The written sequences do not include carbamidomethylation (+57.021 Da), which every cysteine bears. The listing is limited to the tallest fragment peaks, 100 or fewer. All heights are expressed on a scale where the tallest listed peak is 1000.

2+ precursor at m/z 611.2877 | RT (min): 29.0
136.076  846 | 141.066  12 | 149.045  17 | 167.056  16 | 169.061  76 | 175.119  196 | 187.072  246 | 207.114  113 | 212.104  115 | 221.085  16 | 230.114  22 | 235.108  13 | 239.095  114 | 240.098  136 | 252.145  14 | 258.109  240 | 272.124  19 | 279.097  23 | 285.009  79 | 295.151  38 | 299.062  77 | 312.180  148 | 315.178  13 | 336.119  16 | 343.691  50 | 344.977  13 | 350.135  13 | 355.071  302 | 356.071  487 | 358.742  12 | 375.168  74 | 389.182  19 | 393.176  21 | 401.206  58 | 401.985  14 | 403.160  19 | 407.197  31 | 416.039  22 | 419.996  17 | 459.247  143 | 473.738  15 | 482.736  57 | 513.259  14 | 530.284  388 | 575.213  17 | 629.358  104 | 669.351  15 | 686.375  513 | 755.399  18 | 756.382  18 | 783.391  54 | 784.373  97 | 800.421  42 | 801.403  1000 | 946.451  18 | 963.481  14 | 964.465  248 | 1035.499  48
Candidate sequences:
1. EGAYN(deam)GVAFHR [99%]
Mods: deamidation on N5
Formula: C54H76N16O17
Calculated monoisotopic mass: 1220.5574 Da
Precursor mass error: +2.8 ppm
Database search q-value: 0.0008
Protein match: Probable peptidyl-prolyl cis-trans isomerase (ppi, Q57D43)
Position in protein: 64-74
Species: Brucella abortus
Neutral mass: 1220.561 Da
Fragment annotation:
mz,ion
175.119,y1
312.180,y2
459.247,y3
530.284,y4
629.358,y5
315.178,y5++
686.375,y6
343.691,y6++
801.403,y7
401.206,y7++
964.465,y8
482.736,y8++
1035.499,y9
187.072,b2
258.109,b3
295.151,y2-NH3
513.259,y4-NH3
669.351,y6-NH3
784.373,y7-NH3
169.061,b2-H2O
240.098,b3-H2O
403.160,b4-H2O
575.213,b6-H2O
230.114,a3
207.114,int AY-CO
235.108,int AY
272.124,int N(deam)GV
279.097,int YN(deam)
336.119,int YN(deam)G
350.135,int AYN(deam)
136.076,imm Y

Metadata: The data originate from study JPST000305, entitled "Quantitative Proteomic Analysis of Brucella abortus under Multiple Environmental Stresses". The material is from Brucella abortus. Recorded for this sample: strain: 104-M; material: cells. Enzyme: trypsin. Analysis was carried out on Q Exactive.